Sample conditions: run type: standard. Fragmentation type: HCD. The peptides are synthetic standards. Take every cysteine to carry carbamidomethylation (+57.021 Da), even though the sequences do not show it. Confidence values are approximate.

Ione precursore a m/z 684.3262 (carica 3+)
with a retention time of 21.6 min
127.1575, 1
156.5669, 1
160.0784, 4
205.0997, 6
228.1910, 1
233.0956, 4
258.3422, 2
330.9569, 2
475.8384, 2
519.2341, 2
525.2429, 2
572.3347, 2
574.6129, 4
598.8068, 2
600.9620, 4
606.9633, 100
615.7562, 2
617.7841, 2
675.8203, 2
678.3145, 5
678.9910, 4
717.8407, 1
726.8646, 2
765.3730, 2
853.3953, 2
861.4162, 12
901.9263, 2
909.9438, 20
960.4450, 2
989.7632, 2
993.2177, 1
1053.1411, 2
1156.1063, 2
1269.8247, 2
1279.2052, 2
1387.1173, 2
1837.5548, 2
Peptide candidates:
- MTPPGDQQPHEVYSHTVK [0.60]
Peak assignments:
a2	205.0997
b2	233.0956
y15+++	574.6129
y10++	598.8068
y16+++	606.9633
y12++	726.8646
y15++	861.4162
y16++	909.9438